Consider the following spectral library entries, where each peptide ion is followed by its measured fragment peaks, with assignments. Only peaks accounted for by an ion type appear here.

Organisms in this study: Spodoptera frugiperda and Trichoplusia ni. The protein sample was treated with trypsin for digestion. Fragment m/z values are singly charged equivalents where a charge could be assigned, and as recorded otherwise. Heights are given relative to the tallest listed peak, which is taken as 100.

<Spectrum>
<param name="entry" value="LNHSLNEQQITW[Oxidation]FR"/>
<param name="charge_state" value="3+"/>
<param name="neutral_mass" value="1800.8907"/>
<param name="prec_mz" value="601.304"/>
<mz>625.309 738.392 866.453 1557.748 679.359 936.451 808.397 524.263 506.253 849.434 322.189 778.886 175.119 452.226 1064.511 459.726 547.298 919.436 305.160 565.308 365.197 225.100 1047.495 791.371 662.326 120.081</mz>
<intensity>100 86 60 23 20 18 18 18 15 15 15 15 14 11 10 7 5 5 4 4 4 4 4 4 3 3</intensity>
<annotation>"y4" "y5" "y6" "y12-NH3" "b6" "b8" "b7" "y3" "y3-H2O" "y6-NH3" "y2" "y12-H2O++" "y1" "b4" "b9" "b8-H2O++" "b5-H2O" "b8-NH3" "y2-NH3" "b5" "b3" "internal HS" "b9-NH3" "b7-NH3" "b6-NH3" "imm. F"</annotation>
</Spectrum>
Probability correct: 0.90

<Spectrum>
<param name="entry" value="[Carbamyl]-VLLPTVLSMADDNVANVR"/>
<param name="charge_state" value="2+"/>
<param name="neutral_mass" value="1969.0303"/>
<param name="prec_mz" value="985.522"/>
<mz>1601.799 256.166 1191.538 1304.634 973.472 1104.513 369.250 143.082 787.401 902.431 280.167 298.176 672.379 411.259</mz>
<intensity>100 52 40 38 21 19 15 15 6 6 5 5 4 4</intensity>
<annotation>"y15" "b2" "y11" "y12" "y9" "y10" "b3" "b1" "y7" "y8" "internal PTV-H2O" "internal PTV" "y6" "internal LPTV"</annotation>
</Spectrum>
Probability correct: 0.85